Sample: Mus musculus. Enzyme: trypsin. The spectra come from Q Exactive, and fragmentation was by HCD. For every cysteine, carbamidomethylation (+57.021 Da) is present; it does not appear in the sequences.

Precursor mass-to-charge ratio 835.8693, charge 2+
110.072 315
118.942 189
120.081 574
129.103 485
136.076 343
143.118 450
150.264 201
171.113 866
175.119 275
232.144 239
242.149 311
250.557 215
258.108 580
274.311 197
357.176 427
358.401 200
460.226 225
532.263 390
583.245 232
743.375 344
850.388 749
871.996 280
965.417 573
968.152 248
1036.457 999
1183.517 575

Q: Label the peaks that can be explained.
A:
| m/z | ion |
|---|---|
| 175.119 | y1 |
| 232.144 | y2 |
| 532.263 | y4 |
| 850.388 | y7 |
| 965.417 | y8 |
| 1036.457 | y9 |
| 1183.517 | y10 |
| 171.113 | b2 |
| 242.149 | b3 |
| 357.176 | b4 |
| 143.118 | a2 |
| 258.108 | AAD internal |
| 120.081 | immonium F |

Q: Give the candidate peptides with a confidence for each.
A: VAADMFADGNFNWGR (99%)